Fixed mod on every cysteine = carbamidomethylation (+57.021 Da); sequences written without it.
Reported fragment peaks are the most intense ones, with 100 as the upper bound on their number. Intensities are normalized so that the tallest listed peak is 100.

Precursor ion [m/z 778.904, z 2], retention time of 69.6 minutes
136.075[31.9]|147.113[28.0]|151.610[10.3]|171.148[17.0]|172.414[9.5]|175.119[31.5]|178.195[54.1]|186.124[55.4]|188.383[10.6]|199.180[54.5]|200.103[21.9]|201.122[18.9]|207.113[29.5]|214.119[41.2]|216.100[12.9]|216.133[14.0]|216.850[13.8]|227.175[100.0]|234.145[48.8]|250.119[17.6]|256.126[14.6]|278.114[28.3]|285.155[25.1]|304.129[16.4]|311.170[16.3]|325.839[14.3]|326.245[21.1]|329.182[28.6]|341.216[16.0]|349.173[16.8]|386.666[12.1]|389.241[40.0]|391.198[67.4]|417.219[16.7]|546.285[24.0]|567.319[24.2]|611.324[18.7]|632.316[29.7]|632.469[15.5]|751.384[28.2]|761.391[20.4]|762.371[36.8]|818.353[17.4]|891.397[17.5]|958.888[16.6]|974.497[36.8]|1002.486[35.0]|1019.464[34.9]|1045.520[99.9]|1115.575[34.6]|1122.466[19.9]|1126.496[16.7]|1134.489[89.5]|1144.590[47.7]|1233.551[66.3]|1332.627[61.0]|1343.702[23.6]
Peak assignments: 175.12 y(1) +R, 417.22 y(3) +QN, 974.50 y(8), 1045.52 y(9) +A, 1144.59 y(10) +V, 1343.70 y(12) +AQ, 214.12 b(2) +NV, 285.16 b(3) +A, 186.12 a(2), 341.22 int. VLQ
Top candidate: NVAQVAEDTVLQNR (confident)
Calculated mass: 1555.7954 Da
Share of listed intensity explained: 22%
Backbone bonds with an ion: 7 of 13

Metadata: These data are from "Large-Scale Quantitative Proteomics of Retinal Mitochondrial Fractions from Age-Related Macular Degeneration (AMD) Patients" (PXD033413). The origin of the sample is Homo sapiens. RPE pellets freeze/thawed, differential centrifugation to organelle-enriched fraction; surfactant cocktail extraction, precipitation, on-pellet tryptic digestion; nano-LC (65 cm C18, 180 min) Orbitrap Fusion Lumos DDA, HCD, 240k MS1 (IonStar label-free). Sample details: material: retinal pigment epithelium, organelle-enriched fraction; clinical group: no AMD (Minnesota Grading System stage 1). Protease: trypsin. Which instrument? Orbitrap Fusion Lumos.